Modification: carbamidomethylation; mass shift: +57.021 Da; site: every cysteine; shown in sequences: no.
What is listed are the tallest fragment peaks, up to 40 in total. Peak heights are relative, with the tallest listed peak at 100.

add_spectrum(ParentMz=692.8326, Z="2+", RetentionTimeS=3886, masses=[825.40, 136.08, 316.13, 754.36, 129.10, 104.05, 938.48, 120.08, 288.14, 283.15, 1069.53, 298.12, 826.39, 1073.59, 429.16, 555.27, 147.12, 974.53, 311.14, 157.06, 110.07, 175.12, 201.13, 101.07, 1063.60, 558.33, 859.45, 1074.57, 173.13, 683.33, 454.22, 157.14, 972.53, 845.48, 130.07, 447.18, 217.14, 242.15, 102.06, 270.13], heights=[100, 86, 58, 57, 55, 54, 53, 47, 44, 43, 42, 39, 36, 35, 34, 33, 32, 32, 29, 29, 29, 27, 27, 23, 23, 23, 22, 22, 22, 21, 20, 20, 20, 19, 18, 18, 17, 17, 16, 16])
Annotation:
* 147.12 = y1
* 454.22 = y3
* 555.27 = y4
* 683.33 = y5
* 754.36 = y6
* 825.40 = y7
* 938.48 = y8
* 1069.53 = y9
* 316.13 = b2
* 447.18 = b3
* 129.10 = y1-H2O
* 298.12 = b2-H2O
* 429.16 = b3-H2O
* 102.06 = a1
* 288.14 = a2
* 101.07 = Imm-Q
* 104.05 = Imm-M
* 120.08 = Imm-F
Possible identities:
- EWMIAAQTCFK: 0.99
Mods: only the fixed ones
Molecular formula: C62H93N15O17S2
Calculated mass: 1383.6315 Da
Precursor error: +13.8 ppm
Explained intensity: 55%
Bond coverage: 8 of 10
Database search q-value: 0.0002
Precursor neutral mass: 1383.651 Da
Cleavage: one end was not made by the enzyme
Stretches of unproven order: E1-W2, C9-F10

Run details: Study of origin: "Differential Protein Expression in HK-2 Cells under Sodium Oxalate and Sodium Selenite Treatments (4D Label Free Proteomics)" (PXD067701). Material from Homo sapiens was analysed. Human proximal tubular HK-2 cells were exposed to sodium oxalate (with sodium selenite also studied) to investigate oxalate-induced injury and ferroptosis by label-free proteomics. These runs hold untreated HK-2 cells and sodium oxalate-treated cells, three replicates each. Recorded for this sample: strain: HK-2; material: cells. Cleaved with trypsin. Precursors were fragmented using HCD; instrument: Q Exactive.